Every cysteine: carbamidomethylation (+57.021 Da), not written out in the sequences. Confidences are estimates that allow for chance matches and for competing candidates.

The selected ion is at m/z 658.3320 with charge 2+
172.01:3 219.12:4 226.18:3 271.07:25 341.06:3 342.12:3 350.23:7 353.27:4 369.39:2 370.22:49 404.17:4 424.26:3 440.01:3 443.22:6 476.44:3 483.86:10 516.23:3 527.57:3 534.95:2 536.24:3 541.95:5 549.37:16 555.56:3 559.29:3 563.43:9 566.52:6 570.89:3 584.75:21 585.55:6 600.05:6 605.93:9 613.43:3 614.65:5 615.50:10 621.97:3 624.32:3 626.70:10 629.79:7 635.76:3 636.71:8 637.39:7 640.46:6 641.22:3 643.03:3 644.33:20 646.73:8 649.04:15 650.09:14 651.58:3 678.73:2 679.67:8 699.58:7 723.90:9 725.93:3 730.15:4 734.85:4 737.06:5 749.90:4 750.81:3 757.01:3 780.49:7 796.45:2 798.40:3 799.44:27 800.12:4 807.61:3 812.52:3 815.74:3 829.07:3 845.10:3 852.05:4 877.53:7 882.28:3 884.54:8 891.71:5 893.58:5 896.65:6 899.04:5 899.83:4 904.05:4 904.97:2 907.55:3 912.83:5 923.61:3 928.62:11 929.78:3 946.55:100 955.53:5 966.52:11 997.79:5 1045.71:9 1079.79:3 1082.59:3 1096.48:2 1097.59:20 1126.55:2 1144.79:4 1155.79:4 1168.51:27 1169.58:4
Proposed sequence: [+43.0058]-QVVPVLTDAMAE, fairly confident, 90%
PTMs: carbamylation on the N-terminus
Cleavages seen: 8 of 11
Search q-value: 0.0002
Residues the ladder does not order: P4-L6, D8-A9
Annotated peaks:
| m/z | ion |
|---|---|
| 172.01 | b1+ |
| 219.12 | y2+ |
| 271.07 | b2+ |
| 350.23 | y3+ |
| 353.27 | b3-NH3+ |
| 370.22 | b3+ |
| 536.24 | y5+ |
| 549.37 | b5-NH3+ |
| 637.39 | y6+ |
| 780.49 | b7+ |
| 877.53 | b8-H2O+ |
| 946.55 | y9+ |
| 966.52 | b9+ |
| 1045.71 | y10+ |
| 1097.59 | b10+ |
| 1126.55 | y11-H2O+ |
| 1168.51 | b11+ |
| 1169.58 | b11+ M+1 |

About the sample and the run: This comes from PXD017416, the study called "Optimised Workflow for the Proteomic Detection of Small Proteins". Sample origin: Bacillus subtilis subsp. subtilis str. 168. Sample details: strain: 168 trp+; material: cells; extract: Lys-C digest; method: LTQ Orbitrap Elite, CID. MS2 fragmentation method: CID. Fragment m/z values are accurate only to about 0.5.